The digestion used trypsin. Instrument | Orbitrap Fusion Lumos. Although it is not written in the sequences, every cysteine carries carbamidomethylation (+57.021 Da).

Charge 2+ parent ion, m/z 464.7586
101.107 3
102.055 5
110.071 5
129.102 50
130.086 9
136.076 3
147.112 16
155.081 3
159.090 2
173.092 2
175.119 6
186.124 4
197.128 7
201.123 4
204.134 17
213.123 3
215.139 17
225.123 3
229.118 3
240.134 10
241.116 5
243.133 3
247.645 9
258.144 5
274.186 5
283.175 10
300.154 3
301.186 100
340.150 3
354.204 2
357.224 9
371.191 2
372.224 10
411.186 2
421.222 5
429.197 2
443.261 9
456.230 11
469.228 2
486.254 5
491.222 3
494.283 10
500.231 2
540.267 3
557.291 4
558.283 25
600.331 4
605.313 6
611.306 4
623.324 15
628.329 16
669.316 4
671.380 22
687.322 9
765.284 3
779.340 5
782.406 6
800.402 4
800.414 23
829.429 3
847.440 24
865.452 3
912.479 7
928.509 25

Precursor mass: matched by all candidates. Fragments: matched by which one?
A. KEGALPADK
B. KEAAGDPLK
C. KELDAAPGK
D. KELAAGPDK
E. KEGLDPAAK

Pick C, KELDAAPGK.

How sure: 0.99
Peak assignments:
  147.112 y1
  204.134 y2
  301.186 y3
  372.224 y4
  443.261 y5
  558.283 y6
  800.414 y8
  258.144 b2
  486.254 b4
  557.291 b5
  628.329 b6
  782.406 b8
  129.102 y1-H2O
  130.086 y1-NH3
  186.124 y2-H2O
  283.175 y3-H2O
  240.134 b2-H2O
  241.116 b2-NH3
  354.204 b3-NH3
  469.228 b4-NH3
  540.267 b5-NH3
  611.306 b6-NH3
  101.107 a1
  600.331 a6
  928.509 precursor
  155.081 int(PG)
  201.123 int(LD-CO)
  215.139 int(EL-CO)
  225.123 int(EL-H2O)
  229.118 int(LD)
  243.133 int(EL)
  300.154 int(LDA)
  371.191 int(LDAA)
  429.197 int(ELDA)
  102.055 imm. E